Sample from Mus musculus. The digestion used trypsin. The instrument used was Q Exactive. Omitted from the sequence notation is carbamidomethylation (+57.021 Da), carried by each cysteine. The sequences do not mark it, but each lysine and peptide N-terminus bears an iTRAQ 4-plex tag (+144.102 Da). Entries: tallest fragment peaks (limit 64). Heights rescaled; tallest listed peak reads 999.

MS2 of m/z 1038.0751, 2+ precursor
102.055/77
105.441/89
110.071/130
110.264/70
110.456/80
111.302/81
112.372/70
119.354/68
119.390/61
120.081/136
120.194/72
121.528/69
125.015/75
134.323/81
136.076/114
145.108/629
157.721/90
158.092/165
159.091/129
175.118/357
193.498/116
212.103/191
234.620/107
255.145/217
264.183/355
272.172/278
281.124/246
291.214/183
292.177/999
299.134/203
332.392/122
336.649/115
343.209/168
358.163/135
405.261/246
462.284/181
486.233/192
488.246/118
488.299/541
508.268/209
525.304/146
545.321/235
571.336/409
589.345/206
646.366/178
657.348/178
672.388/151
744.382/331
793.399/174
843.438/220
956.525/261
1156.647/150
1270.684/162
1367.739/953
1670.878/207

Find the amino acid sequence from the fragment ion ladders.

A neutral mass of 2074.136 Da follows from the precursor at m/z 1038.0751 with charge 2+.

y ions, from the C-terminus, starting at water plus a proton (19.018):
y1 175.118: +156.100 = R
y2 272.172: +97.054 = P
y3 343.209: +71.037 = A
y5 657.348: +314.139 = possibly Q + W (order not shown)
y6 744.382: +87.034 = S
y7 843.438: +99.056 = V
y8 956.525: +113.087 = L/I
y10 1156.647: +200.122 = possibly L/I + S, or T + V (order not shown)
y11 1270.684: +114.037 = N
y12 1367.739: +97.055 = P
y ion 1670.878: +303.139 = possibly M(+15.99) + R (order not shown)
Delta (MH+ - last y): 404.26 = possibly F + L/I, after taking off the terminal +144.10 (order not shown)

The b series is read from the N-terminus and starts from a proton (1.007):
b1 292.177: +291.170 = F with the terminal +144.10
b2 405.261: +113.084 = L/I

These singly charged ions give only part of the sequence: FL<303.139>PN<200.122>LVS<314.139>APR. Any L could be I.

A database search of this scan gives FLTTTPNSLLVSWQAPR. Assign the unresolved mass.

- TTT: calculated 303.143, observed 303.139
- SL: calculated 200.116, observed 200.122
- WQ: calculated 314.138, observed 314.139
Calculated mass 2074.133 Da; observed 2074.136 Da.

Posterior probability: 99%
Peaks accounted for:
* 120.081 = F immonium
* 145.108 = whole tag
* 158.092 = y1-NH3
* 159.091 = W immonium
* 175.118 = y1
* 212.103 = internal PN
* 255.145 = y2-NH3
* 264.183 = a1
* 272.172 = y2
* 281.124 = internal PNS-H2O
* 292.177 = b1
* 299.134 = internal PNS
* 343.209 = y3
* 405.261 = b2
* 488.299 = b3-H2O
* 525.304 = internal PNSLL
* 589.345 = b4-H2O
* 657.348 = y5
* 744.382 = y6
* 843.438 = y7
* 956.525 = y8
* 1156.647 = y10
* 1270.684 = y11
* 1367.739 = y12
* 1670.878 = y15